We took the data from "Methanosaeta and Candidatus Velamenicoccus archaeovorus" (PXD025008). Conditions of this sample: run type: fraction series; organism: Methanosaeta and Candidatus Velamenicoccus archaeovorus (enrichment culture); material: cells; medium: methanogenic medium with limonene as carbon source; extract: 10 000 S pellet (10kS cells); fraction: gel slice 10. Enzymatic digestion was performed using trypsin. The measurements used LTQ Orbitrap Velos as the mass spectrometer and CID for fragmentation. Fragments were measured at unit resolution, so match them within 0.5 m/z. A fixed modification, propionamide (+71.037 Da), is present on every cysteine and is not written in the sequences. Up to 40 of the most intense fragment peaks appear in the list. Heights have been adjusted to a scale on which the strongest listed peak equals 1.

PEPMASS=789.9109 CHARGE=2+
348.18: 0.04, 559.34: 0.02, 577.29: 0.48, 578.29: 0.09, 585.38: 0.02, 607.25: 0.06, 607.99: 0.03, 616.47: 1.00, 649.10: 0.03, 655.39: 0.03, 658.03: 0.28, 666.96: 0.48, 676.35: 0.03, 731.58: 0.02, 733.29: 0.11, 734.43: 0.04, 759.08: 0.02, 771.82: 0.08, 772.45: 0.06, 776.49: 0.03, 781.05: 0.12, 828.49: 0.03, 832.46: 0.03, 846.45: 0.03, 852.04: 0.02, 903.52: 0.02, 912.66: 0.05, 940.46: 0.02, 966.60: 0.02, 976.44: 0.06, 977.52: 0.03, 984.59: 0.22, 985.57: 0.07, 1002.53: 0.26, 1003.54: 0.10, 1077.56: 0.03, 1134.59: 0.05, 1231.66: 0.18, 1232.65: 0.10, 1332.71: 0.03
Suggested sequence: VFTPGTGSVGVPGFEK
ID confidence: very strong, 99%
Other candidates: -
Mods: none; Elemental formula: C73H111N17O22; Precursor mass error: -1.1 ppm; Intensity explained: 89%; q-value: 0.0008; Precursor neutral mass: 1577.807 Da; Residues whose order the peaks leave open: V1-F2, G7-S8, P12-K16
What each peak is: y13++ 616.47; y5 577.29; y14++ 666.96; y14-H2O++ 658.03; b11 1002.53; b11-H2O 984.59; y13 1231.66; precursor-H2O++ 781.05; y7 733.29; y13 isotope 1232.65; b11 isotope 1003.54; y5 isotope 578.29; b11-H2O isotope 985.57; y10 976.44; y12 1134.59; b3 348.18; y7 isotope 734.43; b9-H2O 828.49; y11 1077.56; b9 846.45; y14 1332.71; y8 832.46; y6 676.35; y10 isotope 977.52; b6-H2O 585.38; b10 903.52